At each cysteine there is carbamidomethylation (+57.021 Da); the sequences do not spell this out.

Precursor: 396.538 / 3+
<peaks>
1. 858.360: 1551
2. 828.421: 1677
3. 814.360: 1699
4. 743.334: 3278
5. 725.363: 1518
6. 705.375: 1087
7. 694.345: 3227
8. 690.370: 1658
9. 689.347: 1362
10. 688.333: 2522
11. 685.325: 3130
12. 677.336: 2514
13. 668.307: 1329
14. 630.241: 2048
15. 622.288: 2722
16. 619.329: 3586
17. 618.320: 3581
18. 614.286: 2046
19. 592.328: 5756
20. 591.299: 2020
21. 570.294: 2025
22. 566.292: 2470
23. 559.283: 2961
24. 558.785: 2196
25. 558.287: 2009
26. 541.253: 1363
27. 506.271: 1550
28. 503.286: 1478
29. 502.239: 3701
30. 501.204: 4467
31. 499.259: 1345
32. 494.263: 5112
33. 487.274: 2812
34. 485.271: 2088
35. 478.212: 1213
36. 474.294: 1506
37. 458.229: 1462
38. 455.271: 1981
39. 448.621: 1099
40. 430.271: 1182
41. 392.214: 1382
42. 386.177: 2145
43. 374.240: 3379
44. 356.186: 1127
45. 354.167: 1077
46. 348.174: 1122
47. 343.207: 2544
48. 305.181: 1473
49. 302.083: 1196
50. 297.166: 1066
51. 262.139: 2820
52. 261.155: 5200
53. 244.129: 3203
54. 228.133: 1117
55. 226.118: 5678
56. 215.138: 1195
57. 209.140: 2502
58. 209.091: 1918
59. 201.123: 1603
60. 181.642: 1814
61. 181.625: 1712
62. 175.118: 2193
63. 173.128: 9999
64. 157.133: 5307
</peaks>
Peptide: AIRNDDELNK
Estimated probability: 0.99
Modified residues: none | Calculated mass: 1186.5942 Da | Matched intensity: 33% | Bonds covered: 7 of 9 | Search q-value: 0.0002 | Observed mass: 1186.592 Da
Marked peaks: a2 at 157.133, y2-NH3 at 244.129, y2 at 261.155, y3 at 374.240, internal RND at 386.177, b4 at 455.271, y4-H2O at 485.271, internal IRND at 499.259, internal RNDD at 501.204, y8(2+) at 502.239, y4 at 503.286, y9(2+) at 558.785, y9(2+) iso1 at 559.283, b5 at 570.294, y5 at 618.320, b6-NH3 at 668.307, b6 at 685.325, b7 at 814.360

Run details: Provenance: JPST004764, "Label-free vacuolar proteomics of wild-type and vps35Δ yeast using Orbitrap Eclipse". Source species: Saccharomyces cerevisiae. Conditions of this sample: strain: BY4741; material: isolated vacuoles; genotype: vps35 deletion; time: stationary phase. The protein sample was treated with trypsin for digestion. Run on Orbitrap Eclipse, fragmented with HCD.